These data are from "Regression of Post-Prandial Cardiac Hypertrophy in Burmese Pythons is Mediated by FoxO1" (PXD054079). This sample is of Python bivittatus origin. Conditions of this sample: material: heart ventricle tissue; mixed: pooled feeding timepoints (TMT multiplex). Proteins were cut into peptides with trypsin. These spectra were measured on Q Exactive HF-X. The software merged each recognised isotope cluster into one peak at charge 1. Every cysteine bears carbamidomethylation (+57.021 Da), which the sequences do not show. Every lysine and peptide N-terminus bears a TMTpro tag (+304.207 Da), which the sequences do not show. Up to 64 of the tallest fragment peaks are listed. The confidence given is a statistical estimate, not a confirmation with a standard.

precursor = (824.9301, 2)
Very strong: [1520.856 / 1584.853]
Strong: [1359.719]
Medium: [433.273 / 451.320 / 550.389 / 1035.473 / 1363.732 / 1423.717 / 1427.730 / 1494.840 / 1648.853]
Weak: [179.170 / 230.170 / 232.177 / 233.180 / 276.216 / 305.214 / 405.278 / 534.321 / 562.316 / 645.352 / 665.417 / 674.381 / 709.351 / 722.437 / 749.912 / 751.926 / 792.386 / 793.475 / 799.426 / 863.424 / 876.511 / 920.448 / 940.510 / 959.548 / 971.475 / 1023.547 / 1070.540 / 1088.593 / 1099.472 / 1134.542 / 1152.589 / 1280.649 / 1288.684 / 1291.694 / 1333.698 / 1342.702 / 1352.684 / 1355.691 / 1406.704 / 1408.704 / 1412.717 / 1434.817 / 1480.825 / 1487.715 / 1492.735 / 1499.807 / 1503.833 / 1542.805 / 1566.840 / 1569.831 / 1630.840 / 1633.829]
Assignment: QEM[Oxidation]M[Oxidation]AGDVK - fairly high
Modifications: oxidation on M3 and oxidation on M4 | Calculated mass: 1647.8457 Da | Error: -0.0 ppm | Bond coverage: 8 of 8 | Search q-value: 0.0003
Peak assignments:
ion	m/z
precursor	1648.853
y2	550.389
y1	451.320
b1	433.273
b7-CH4SO	1035.473
b2	562.316
y4	722.437
whole tag	305.214
y6-CH4SO	876.511
b8-CH4SO	1134.542
y5	793.475
b3-CH4SO	645.352
a2	534.321
y7-CH4SO	1023.547
b7	1099.472
y8-CH4SO	1152.589
a1	405.278
b3	709.351
b5-CH4SO	863.424
b4-CH4SO	792.386
y3	665.417
y6	940.510
b6-CH4SO	920.448